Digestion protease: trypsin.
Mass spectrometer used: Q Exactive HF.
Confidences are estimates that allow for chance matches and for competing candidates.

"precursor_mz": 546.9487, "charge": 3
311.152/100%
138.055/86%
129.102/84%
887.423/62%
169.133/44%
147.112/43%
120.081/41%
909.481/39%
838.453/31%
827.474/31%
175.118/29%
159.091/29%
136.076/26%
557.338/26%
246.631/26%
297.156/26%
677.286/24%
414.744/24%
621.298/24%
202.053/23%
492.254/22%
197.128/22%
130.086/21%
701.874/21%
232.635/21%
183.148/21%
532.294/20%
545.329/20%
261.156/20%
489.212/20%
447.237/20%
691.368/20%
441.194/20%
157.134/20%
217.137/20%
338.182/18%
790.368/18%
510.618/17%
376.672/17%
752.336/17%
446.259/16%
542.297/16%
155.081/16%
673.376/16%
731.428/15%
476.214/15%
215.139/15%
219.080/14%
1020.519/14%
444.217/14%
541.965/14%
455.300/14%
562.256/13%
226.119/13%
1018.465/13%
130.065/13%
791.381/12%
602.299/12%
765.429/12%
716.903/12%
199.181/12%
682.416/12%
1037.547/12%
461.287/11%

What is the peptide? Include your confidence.
AM(ox)QAALQAFETWKK - near certain

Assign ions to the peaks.
- immonium F, 120.081
- y_1-H2O, 129.102
- y_1-NH3, 130.086
- y_1, 147.112
- b_2-CH4SO, 155.081
- immonium W, 159.091
- b_2, 219.080
- y_3, 461.287
- int QAFE, 476.214
- b_5, 489.212
- b_6, 602.299
- y_5-H2O, 673.376
- y_5, 691.368
- y_12-H2O²⁺, 701.874
- y_6, 838.453
- y_7, 909.481
- y_8-NH3, 1020.519
- y_8, 1037.547
Likely also present: GKGIVLNEPSVVALDK, 3+, precursor 546.99. Ions: y_4 446.259, b_5 455.300, y_5 545.329, y_7 731.428